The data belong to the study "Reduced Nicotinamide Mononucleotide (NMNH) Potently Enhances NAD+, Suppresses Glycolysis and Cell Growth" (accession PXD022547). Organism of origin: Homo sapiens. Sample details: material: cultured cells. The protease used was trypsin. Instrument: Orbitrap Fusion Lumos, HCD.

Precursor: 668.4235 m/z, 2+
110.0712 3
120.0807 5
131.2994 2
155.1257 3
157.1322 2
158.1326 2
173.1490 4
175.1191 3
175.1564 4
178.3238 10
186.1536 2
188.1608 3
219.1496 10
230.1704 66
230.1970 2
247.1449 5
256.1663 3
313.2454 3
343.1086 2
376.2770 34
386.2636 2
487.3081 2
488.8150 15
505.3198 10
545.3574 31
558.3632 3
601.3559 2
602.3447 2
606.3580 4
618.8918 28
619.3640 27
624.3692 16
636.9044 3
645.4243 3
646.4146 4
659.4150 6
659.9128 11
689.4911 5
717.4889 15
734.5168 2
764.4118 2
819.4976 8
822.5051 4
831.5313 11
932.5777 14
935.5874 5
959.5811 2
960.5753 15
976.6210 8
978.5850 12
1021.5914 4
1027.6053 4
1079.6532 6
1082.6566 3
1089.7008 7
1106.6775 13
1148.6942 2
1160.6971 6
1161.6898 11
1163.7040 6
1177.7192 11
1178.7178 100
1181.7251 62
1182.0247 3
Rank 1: VFLK[+229.1629]NEK[+229.1629]
Certainty: 99%
Precursor error: -0.2 ppm
Share of listed intensity explained: 48%
Backbone bonds with an ion: 6 of 6
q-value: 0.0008
Source protein: Inorganic pyrophosphatase (PPA1, Q15181)
Protein positions: 19-25
Order not fixed by the main ion series: none
Peak identities: 376.2770 -> y1, 505.3198 -> y2, 619.3640 -> y3, 976.6210 -> y4, 488.8150 -> y4^2+, 1089.7008 -> y5, 545.3574 -> y5^2+, 618.8918 -> y6^2+, 247.1449 -> b2, 717.4889 -> b4, 831.5313 -> b5, 960.5753 -> b6, 487.3081 -> y2-H2O, 601.3559 -> y3-H2O, 219.1496 -> a2, 689.4911 -> a4, 932.5777 -> a6, 659.4150 -> precursor-H2O^2+, 659.9128 -> precursor-NH3^2+, 120.0807 -> immonium F, 230.1704 -> tag ion